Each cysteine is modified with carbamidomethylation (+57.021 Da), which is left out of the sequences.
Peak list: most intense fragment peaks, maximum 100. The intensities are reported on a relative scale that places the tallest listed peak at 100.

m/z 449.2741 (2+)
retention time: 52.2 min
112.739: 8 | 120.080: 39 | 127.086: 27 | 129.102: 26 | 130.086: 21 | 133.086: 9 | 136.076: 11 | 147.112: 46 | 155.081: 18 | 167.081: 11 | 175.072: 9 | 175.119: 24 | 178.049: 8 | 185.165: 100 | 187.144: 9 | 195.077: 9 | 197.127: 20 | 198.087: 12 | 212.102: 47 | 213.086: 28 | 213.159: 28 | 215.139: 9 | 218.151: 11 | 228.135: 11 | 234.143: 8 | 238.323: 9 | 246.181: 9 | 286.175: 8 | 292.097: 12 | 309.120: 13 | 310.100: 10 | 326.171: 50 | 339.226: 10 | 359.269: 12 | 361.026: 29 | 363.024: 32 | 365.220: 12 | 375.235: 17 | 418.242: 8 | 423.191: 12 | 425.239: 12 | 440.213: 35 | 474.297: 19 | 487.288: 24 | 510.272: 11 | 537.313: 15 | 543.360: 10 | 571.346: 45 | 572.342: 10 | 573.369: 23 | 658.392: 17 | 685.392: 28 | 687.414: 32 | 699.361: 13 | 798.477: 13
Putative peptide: VLNPDLVK
Probability correct: 99%
Matched intensity: 41% | Bond coverage: 7 of 7 | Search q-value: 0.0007 | Source protein: Myb-related protein B (MYBL2, P10244) | Position in protein: 76-83 | Species: Homo sapiens | Order not shown by the fragments: none
Peaks accounted for:
147.112 → y1
246.181 → y2
359.269 → y3
474.297 → y4
571.346 → y5
286.175 → y5++
685.392 → y6
798.477 → y7
213.159 → b2
129.102 → y1-H2O
130.086 → y1-NH3
185.165 → a2
326.171 → int(PDL)
425.239 → int(PDLV)
440.213 → int(LNPD)

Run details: Sample from Homo sapiens. The sample: strain: OSU-CLL; material: cells; treatment: alkyne-tagged analog 19; time: 2 h; extract: click-chemistry biotin azide streptavidin pull-down, tryptic digest. Proteolytic enzyme: trypsin. Data were collected with HCD fragmentation on Orbitrap Fusion Lumos.